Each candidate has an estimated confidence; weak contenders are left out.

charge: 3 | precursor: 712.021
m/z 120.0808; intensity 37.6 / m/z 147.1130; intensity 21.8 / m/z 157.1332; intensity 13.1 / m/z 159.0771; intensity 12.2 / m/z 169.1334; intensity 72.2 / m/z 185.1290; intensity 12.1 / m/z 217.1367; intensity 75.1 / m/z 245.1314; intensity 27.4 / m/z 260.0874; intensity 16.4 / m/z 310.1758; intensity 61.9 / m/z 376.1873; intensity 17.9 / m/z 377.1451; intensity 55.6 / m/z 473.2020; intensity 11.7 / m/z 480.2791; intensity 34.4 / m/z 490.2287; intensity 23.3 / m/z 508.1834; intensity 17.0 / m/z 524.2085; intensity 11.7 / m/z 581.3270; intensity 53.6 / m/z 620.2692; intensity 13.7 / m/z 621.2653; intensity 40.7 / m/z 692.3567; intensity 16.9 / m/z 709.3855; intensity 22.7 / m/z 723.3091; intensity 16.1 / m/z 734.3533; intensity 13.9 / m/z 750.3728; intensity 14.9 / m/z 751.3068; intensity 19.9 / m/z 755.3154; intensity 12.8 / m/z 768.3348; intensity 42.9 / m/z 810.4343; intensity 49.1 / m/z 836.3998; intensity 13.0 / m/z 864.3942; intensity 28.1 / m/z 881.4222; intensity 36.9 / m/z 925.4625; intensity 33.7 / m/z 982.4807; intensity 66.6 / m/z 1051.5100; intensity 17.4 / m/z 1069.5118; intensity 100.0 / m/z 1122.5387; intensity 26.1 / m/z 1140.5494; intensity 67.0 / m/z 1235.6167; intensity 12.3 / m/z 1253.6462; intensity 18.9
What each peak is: 120.0808 [Imm-F] | 147.1130 [y1] | 157.1332 [int. LA-28] | 159.0771 [int. AS] | 185.1290 [int. LA] | 217.1367 [a2] | 245.1314 [b2] | 260.0874 [int. SGD] | 310.1758 [y2] | 376.1873 [int. DFL] | 377.1451 [int. FND] | 480.2791 [y4] | 490.2287 [int. NDFL] | 508.1834 [int. MFND] | 524.2085 [int. FNDF] | 581.3270 [y5] | 621.2653 [b5] | 692.3567 [y6-17] | 709.3855 [y6] | 751.3068 [b6-17] | 768.3348 [b6] | 810.4343 [y7] | 864.3942 [b7-17] | 881.4222 [b7] | 925.4625 [y8] | 982.4807 [y9] | 1051.5100 [y10-18] | 1069.5118 [y10] | 1122.5387 [y11-18] | 1140.5494 [y11] | 1235.6167 [y12-18] | 1253.6462 [y12]
Candidates:
1. LMFNDFLLASGDTQTGIYK (99%)
Mods: none | Molecular formula: C97H148N22O30S | Matched intensity: 87% | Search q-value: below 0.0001 | Neutral mass: 2133.041 Da | Stretches of unproven order: L1-M2, F3-D5, G16-I17

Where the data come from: Material from Bos taurus was analysed. Sample conditions: strain: Holstein; material: rumen epithelium. Proteins were proteolysed with trypsin. Setup: Q Exactive HF, HCD.